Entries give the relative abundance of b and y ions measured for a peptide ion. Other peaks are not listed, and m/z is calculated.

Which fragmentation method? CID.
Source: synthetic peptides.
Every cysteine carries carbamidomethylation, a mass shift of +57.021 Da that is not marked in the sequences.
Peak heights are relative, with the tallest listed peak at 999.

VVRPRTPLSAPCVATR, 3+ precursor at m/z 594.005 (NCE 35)
174.11 2 y(3)++
175.12 47 y(1)+
178.13 2 b(3)++
199.14 33 b(2)+
276.17 25 y(2)+
303.66 21 y(5)++
304.70 141 b(5)++
347.20 85 y(3)+
352.18 337 y(6)++
355.23 181 b(6)++
355.25 181 b(3)+
387.70 35 y(7)++
431.22 20 y(8)++
446.27 233 y(4)+
452.30 27 b(4)+
460.30 37 b(8)++
503.81 103 b(9)++
536.28 105 y(10)++
539.33 222 b(10)++
586.81 65 y(11)++
587.86 693 b(11)++
606.30 143 y(5)+
608.40 45 b(5)+
664.86 60 y(12)++
667.87 158 b(12)++
703.36 999 y(6)+
709.45 32 b(6)+
713.39 649 y(13)++
717.41 261 b(13)++
752.92 456 b(14)++
774.39 214 y(7)+
791.44 153 y(14)++
803.45 320 b(15)++
806.50 40 b(7)+
840.97 23 y(15)++
861.42 300 y(8)+
919.58 8 b(8)+
974.51 20 y(9)+
1006.62 3 b(9)+
1071.56 156 y(10)+
1077.65 12 b(10)+
1172.61 27 y(11)+
1174.71 8 b(11)+

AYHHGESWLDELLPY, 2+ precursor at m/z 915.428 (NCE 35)
279.13 204 y(2)+
372.17 2 b(3)+
392.22 40 y(3)+
484.70 2 b(8)++
505.30 2 y(4)+
509.23 4 b(4)+
541.25 2 b(9)++
566.25 5 b(5)+
598.76 26 b(10)++
634.34 8 y(5)+
663.28 84 b(11)++
695.29 32 b(6)+
719.82 183 b(12)++
729.85 3 y(12)++
749.37 3 y(6)+
776.36 999 b(13)++
782.32 7 b(7)+
798.38 6 y(13)++
824.89 126 b(14)++
862.46 5 y(7)+
968.40 12 b(8)+
1048.54 4 y(8)+
1081.48 30 b(9)+
1135.57 3 y(9)+
1196.51 37 b(10)+
1264.61 1 y(10)+
1321.63 1 y(11)+
1325.55 21 b(11)+
1438.64 84 b(12)+
1458.69 3 y(12)+
1551.72 648 b(13)+
1595.75 1 y(13)+
1648.78 1 b(14)+

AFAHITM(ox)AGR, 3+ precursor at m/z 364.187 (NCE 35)
152.09 1 y(3)++
175.12 2 y(1)+
214.11 1 b(4)++
219.11 86 b(2)+
225.61 10 y(4)++
232.14 14 y(2)+
270.65 3 b(5)++
276.13 17 y(5)++
290.15 4 b(3)+
303.18 49 y(3)+
321.17 19 b(6)++
332.68 12 y(6)++
394.69 28 b(7)++
401.21 31 y(7)++
430.21 5 b(8)++
436.72 999 y(8)++
450.21 28 y(4)+
458.72 1 b(9)++
510.26 126 y(9)++
540.29 8 b(5)+
551.26 17 y(5)+
641.34 8 b(6)+
664.34 23 y(6)+
788.38 1 b(7)+
801.40 1 y(7)+

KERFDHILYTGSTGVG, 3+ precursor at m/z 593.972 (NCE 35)
175.11 3 y(2)+
232.13 5 y(3)+
258.14 9 b(2)+
281.16 1 b(4)++
333.18 8 y(4)+
407.20 10 b(6)++
414.25 4 b(3)+
420.21 10 y(5)+
463.75 18 b(7)++
477.23 26 y(6)+
520.29 40 b(8)++
552.79 1 y(11)++
561.31 25 b(4)+
578.28 18 y(7)+
601.82 4 b(9)++
652.34 14 b(10)++
676.34 3 b(5)+
680.85 11 b(11)++
683.84 6 y(13)++
724.37 38 b(12)++
741.34 12 y(8)+
774.89 93 b(13)++
803.40 999 b(14)++
813.40 3 b(6)+
826.41 18 y(15)++
852.94 24 b(15)++
854.43 11 y(9)+
926.48 4 b(7)+
967.51 3 y(10)+
1039.57 3 b(8)+
1104.57 1 y(11)+

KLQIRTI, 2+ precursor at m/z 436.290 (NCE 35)
132.10 3 y(1)+
233.15 22 y(2)+
242.17 87 b(4)++
242.19 87 b(2)+
315.70 8 y(5)++
320.22 42 b(5)++
370.74 73 b(6)++
372.24 31 y(6)++
389.25 100 y(3)+
483.33 25 b(4)+
502.33 281 y(4)+
630.39 999 y(5)+
639.43 26 b(5)+
740.48 4 b(6)+
743.48 896 y(6)+

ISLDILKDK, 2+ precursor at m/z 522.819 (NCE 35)
147.11 2 y(1)+
201.12 277 b(2)+
252.16 4 y(4)++
262.14 153 y(2)+
308.71 11 y(5)++
314.21 13 b(3)+
366.22 20 y(6)++
390.23 192 y(3)+
392.25 2 b(7)++
422.76 721 y(7)++
429.23 322 b(4)+
449.77 8 b(8)++
466.28 999 y(8)++
503.32 429 y(4)+
542.32 121 b(5)+
616.40 442 y(5)+
655.40 73 b(6)+
731.43 664 y(6)+
783.50 38 b(7)+
844.51 951 y(7)+
898.52 251 b(8)+
931.55 537 y(8)+

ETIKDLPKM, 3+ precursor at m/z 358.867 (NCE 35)
150.06 34 y(1)+
188.11 76 y(3)++
231.10 7 b(2)+
236.64 4 b(4)++
278.15 11 y(2)+
294.16 19 b(5)++
302.16 37 y(5)++
344.18 40 b(3)+
350.70 76 b(6)++
366.21 58 y(6)++
375.21 999 y(3)+
399.22 12 b(7)++
422.75 22 y(7)++
463.27 51 b(8)++
472.28 214 b(4)+
488.29 17 y(4)+
587.30 2 b(5)+
603.32 17 y(5)+
797.44 1 b(7)+

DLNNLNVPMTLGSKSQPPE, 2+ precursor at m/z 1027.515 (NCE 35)
342.17 362 y(3)+
343.16 30 b(3)+
457.20 16 b(4)+
470.22 8 y(4)+
522.27 4 y(10)++
557.26 10 y(5)+
570.29 54 b(5)+
636.32 6 y(12)++
684.33 41 b(6)+
685.35 35 y(6)+
749.39 138 b(14)++
772.38 30 y(7)+
783.40 346 b(7)+
799.42 25 y(15)++
829.41 200 y(8)+
856.44 46 y(16)++
856.94 46 b(16)++
880.45 45 b(8)+
905.46 99 b(17)++
913.46 46 y(17)++
942.49 61 y(9)+
953.99 108 b(18)++
970.00 66 y(18)++
1011.49 27 b(9)+
1043.54 56 y(10)+
1112.54 18 b(10)+
1174.58 13 y(11)+
1225.62 90 b(11)+
1271.63 999 y(12)+
1282.65 14 b(12)+
1369.68 16 b(13)+
1370.70 91 y(13)+
1484.74 99 y(14)+
1497.77 17 b(14)+
1584.81 42 b(15)+
1597.83 14 y(15)+
1711.87 10 y(16)+
1712.86 807 b(16)+
1809.92 2 b(17)+

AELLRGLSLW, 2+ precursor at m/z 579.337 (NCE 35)
201.09 78 b(2)+
205.10 415 y(1)+
292.18 1 b(5)++
314.17 79 b(3)+
318.18 241 y(2)+
320.69 1 b(6)++
366.21 1 y(6)++
377.23 3 b(7)++
405.21 233 y(3)+
420.75 22 b(8)++
422.76 2 y(7)++
427.26 33 b(4)+
477.29 102 b(9)++
479.30 213 y(8)++
518.30 11 y(4)+
543.82 17 y(9)++
583.36 55 b(5)+
640.38 25 b(6)+
731.42 142 y(6)+
753.46 828 b(7)+
840.49 388 b(8)+
844.50 129 y(7)+
953.58 999 b(9)+
957.59 129 y(8)+
1086.63 1 y(9)+

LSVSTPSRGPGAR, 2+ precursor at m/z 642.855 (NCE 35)
201.12 90 b(2)+
246.16 27 y(2)+
300.19 47 b(3)+
303.18 56 y(3)+
307.18 24 y(6)++
387.22 77 b(4)+
399.22 324 y(8)++
400.23 350 y(4)+
443.24 45 b(9)++
449.75 268 y(9)++
457.25 999 y(5)+
488.27 60 b(5)+
491.77 115 b(10)++
493.26 164 y(10)++
542.80 324 y(11)++
555.80 64 b(12)++
585.32 148 b(6)+
586.31 323 y(12)++
613.35 234 y(6)+
672.36 8 b(7)+
700.38 26 y(7)+
797.44 280 y(8)+
828.46 497 b(8)+
885.48 273 b(9)+
898.49 93 y(9)+
982.53 69 b(10)+
985.52 94 y(10)+
1039.55 77 b(11)+
1084.59 80 y(11)+
1110.59 913 b(12)+
1171.62 4 y(12)+

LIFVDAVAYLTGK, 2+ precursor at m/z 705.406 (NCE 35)
204.13 29 y(2)+
227.18 142 b(2)+
305.18 158 y(3)+
374.24 205 b(3)+
376.22 15 y(7)++
418.27 180 y(4)+
469.25 9 y(9)++
473.31 120 b(4)+
518.79 26 y(10)++
581.33 599 y(5)+
588.34 143 b(5)+
592.32 221 y(11)++
648.86 83 y(12)++
652.37 650 y(6)+
659.38 244 b(6)+
751.43 348 y(7)+
758.44 295 b(7)+
822.47 272 y(8)+
829.48 380 b(8)+
937.50 758 y(9)+
992.55 190 b(9)+
1036.57 325 y(10)+
1105.63 241 b(10)+
1183.64 999 y(11)+
1206.68 136 b(11)+
1263.70 35 b(12)+
1296.72 13 y(12)+

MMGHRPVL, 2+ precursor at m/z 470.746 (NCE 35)
229.09 9 b(4)++
231.17 10 y(2)+
263.09 115 b(2)+
307.14 9 b(5)++
311.20 106 y(5)++
320.11 74 b(3)+
328.22 122 y(3)+
339.71 706 y(6)++
355.66 50 b(6)++
405.20 936 b(7)++
405.23 936 y(7)++
457.17 102 b(4)+
484.32 202 y(4)+
613.27 233 b(5)+
621.38 149 y(5)+
678.40 999 y(6)+
710.32 12 b(6)+
809.39 177 b(7)+
809.45 177 y(7)+